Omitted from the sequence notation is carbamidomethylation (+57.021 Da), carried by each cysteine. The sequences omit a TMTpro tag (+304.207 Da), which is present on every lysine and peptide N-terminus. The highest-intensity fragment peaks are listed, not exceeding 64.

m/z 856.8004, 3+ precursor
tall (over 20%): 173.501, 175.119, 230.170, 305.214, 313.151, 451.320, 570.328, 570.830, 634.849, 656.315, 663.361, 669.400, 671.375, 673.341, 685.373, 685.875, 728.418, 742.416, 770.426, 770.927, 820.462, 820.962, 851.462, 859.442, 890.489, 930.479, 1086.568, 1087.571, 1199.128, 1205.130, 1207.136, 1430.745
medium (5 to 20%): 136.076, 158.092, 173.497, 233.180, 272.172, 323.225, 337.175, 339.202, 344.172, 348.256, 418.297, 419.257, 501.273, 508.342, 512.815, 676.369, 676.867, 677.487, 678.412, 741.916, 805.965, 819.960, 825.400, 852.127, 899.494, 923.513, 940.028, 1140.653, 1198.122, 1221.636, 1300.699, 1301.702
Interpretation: GRPAPLQDETLGVASVPSQWR
Probability correct: 99%
Lower-ranked matches: none
Chemical formula: C107[13C]7H183N31[15N]2O34
Calculated monoisotopic mass: 2567.3781 Da
Mass error: +0.5 ppm
Matched intensity: 51%
Cleavages seen: 10 of 20
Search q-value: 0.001
Neutral mass: 2567.379 Da
Order not shown by the fragments: G1-Q7, S15-V16, P17-W20
Ion assignments: 158.092 -> y1-NH3+ | 175.119 -> y1+ | 305.214 -> intact tag | 313.151 -> internal PSQ | 337.175 -> y5++ | 339.202 -> internal PLQ | 344.172 -> y2-NH3+ | 512.815 -> b7++ | 570.328 -> b8++ | 570.830 -> b8++ isotope | 634.849 -> b9++ | 656.315 -> y5-NH3+ | 669.400 -> b4-NH3+ | 673.341 -> y5+ | 676.369 -> b10-H2O++ | 676.867 -> b10-H2O++ isotope | 685.373 -> b10++ | 685.875 -> b10++ isotope | 741.916 -> b11++ | 770.426 -> b12++ | 819.960 -> b13++ | 820.462 -> b13++ isotope | 820.962 -> b13++ 2nd isotope | 859.442 -> y7+ | 890.489 -> b15-NH3++ | 930.479 -> y8+ | 1086.568 -> y10+ | 1300.699 -> y12+ | 1301.702 -> y12+ isotope

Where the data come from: Species of origin: Rattus norvegicus. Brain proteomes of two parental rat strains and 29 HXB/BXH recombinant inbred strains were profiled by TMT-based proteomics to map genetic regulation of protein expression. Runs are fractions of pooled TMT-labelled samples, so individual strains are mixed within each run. The sample was digested using trypsin. Note that the data were acquired on Orbitrap Fusion with HCD fragmentation.